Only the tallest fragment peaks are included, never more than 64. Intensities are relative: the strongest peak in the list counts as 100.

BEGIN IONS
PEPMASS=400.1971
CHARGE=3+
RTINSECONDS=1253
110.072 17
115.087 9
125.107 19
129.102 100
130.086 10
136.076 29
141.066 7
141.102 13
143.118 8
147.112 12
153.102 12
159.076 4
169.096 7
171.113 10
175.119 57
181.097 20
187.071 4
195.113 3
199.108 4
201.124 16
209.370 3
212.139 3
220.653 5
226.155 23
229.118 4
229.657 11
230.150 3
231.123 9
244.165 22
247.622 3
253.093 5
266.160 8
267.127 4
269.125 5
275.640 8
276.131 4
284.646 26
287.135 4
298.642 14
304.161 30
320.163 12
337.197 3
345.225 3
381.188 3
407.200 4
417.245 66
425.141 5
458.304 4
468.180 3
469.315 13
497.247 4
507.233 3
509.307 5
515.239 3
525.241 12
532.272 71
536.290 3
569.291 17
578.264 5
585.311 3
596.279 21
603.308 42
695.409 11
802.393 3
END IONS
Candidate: KHDSGAADLER
Match confidence: very high
Theoretical neutral mass: 1197.5738 Da
Mass error: -3.6 ppm
Intensity explained: 45%
Bonds covered: 8 of 10
Protein: Huntingtin-interacting protein K (HYPK, Q9NX55)
Residues: 27-37
Taxon: Homo sapiens
Order not shown by the fragments: K1-H2, S4-G5
What each peak is: y1 (175.119) | y2 (304.161) | y3 (417.245) | y4 (532.272) | y5 (603.308) | b2 (266.160) | b3 (381.188) | b5 (525.241) | b6 (596.279) | b6++ (298.642) | y2-NH3 (287.135) | b5-H2O (507.233) | b6-H2O (578.264) | a5 (497.247) | internal AD-CO (159.076) | internal AD (187.071) | internal DL-CO (201.124) | internal DL (229.118) | internal HD (253.093) | immonium H (110.072)

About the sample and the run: This sample is of Homo sapiens origin. Recorded for this sample: run type: fraction series; material: kidney cortex biopsy, pooled; fraction: gel slice 22. Digestion of the proteins employed trypsin. Measured on Q Exactive HF.